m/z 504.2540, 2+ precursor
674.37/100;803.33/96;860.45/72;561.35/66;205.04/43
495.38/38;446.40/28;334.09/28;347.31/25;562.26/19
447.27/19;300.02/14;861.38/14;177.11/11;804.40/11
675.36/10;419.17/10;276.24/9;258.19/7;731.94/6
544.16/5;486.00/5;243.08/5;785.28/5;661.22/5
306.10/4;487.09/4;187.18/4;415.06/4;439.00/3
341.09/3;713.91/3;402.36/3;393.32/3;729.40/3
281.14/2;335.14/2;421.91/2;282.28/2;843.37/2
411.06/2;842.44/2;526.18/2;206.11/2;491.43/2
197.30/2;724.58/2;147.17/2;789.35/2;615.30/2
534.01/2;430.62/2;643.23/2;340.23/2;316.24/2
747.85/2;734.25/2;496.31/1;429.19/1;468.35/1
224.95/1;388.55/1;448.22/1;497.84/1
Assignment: FGELDVAEK (99%)
PTMs: none | Calculated mass: 1006.4971 Da | Precursor mass error: -3.6 ppm | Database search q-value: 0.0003 | Protein: glutathione transferase (Os10g0528300, Q7G7F5) | Protein positions: 202-210 | Order taken from the database: E8-K9
Peak annotations:
674.37	y6
803.33	y7
860.45	y8
561.35	y5
205.04	b2
495.38	precursor-H2O 2+
446.40	y4
334.09	b3
347.31	y3
177.11	a2
804.40	y7 isotope
675.36	y6 isotope
419.17	a4
276.24	y2
258.19	y2-H2O
785.28	y7-H2O
661.22	b6
306.10	a3
187.18	b2-H2O
402.36	y7 2+
281.14	y5 2+
842.44	y8-H2O

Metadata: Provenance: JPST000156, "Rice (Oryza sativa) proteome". Species of origin: Oryza sativa. Sample conditions: material: undifferentiated cultured cells; extract: tryptic digest; fraction: IEF fraction 1. Cleavage enzyme: trypsin. Tandem mass spectra were obtained on LTQ Orbitrap. Fragment tolerance: 0.5 m/z.